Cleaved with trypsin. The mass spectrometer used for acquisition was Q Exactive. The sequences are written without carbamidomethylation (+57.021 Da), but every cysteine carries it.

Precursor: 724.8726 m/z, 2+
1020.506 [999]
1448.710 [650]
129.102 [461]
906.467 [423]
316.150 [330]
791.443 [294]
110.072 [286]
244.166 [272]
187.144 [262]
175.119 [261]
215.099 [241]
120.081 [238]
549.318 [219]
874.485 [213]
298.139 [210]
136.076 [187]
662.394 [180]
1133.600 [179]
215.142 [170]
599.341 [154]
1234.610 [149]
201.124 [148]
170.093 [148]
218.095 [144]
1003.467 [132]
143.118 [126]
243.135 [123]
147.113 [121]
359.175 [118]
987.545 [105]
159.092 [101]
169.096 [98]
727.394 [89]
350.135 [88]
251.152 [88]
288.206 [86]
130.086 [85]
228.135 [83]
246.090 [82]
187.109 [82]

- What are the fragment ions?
  175.119  y1+
288.206  y2+
549.318  y4+
662.394  y5+
791.443  y6+
906.467  y7+
1020.506  y8+
1133.600  y9+
215.099  b2+
316.150  b3+
1003.467  y8-NH3+
298.139  b3-H2O+
187.109  a2+
228.135  internal LN
243.135  internal EI
120.081  imm F

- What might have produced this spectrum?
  {"VDTLNDEINFLR": 0.99}

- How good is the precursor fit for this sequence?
  m/z calculated: 724.8726. Resulting error: 0.0 ppm.